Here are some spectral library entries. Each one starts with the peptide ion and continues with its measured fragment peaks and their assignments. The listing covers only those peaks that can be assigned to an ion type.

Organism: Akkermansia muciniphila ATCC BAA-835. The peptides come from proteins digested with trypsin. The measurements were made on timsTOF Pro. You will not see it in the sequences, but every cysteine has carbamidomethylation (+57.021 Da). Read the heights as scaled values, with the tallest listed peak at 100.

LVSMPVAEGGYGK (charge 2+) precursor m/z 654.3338
213.162 (7) (b2)
282.182 (14) (b3-H2O)
300.194 (16) (b3)
413.223 (8) (b4-H2O)
481.241 (6) (y5)
504.738 (11) (y10++)
548.265 (3) (y11++)
588.793 (2) (y12-H2O++)
610.287 (3) (y6)
681.317 (20) (y7)
780.391 (3) (y8)
877.437 (100) (y9)
1008.478 (7) (y10)
1095.511 (20) (y11)
1194.582 (3) (y12)
ID confidence: near certain, 99%

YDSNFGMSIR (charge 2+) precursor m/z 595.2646
251.103 (22) (a2)
279.096 (22) (b2)
366.129 (11) (b3)
375.234 (14) (y3)
462.160 (6) (b4-H2O)
463.144 (8) (b4-NH3)
464.179 (6) (DSNF internal)
480.171 (18) (b4)
506.270 (32) (y4)
563.294 (100) (y5)
586.260 (8) (parent-H2O++)
710.364 (64) (y6)
824.404 (22) (y7)
894.402 (9) (y8-NH3)
911.437 (51) (y8)
1026.467 (17) (y9)
ID confidence: near certain, 99%

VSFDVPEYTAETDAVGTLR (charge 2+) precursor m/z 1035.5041
350.135 (5) (SFD internal)
362.167 (1) (FDV internal)
421.206 (1) (a4)
446.270 (6) (y4)
449.200 (23) (b4)
520.274 (13) (a5)
530.259 (12) (b5-H2O)
545.338 (3) (y5)
548.269 (47) (b5)
616.368 (3) (y6)
645.322 (2) (b6)
691.287 (1) (PEYTAE internal)
731.400 (4) (y7)
774.361 (4) (b7)
832.448 (4) (y8)
868.912 (1) (y16++)
937.425 (3) (b8)
961.494 (3) (y9)
1026.500 (3) (parent-H2O++)
1032.525 (3) (y10)
1133.579 (4) (y11)
1504.731 (2) (y14-H2O)
1522.740 (2) (y14)
1621.804 (4) (y15)
1883.895 (2) (y17)
2069.995 (100) (parent)
ID confidence: near certain, 99%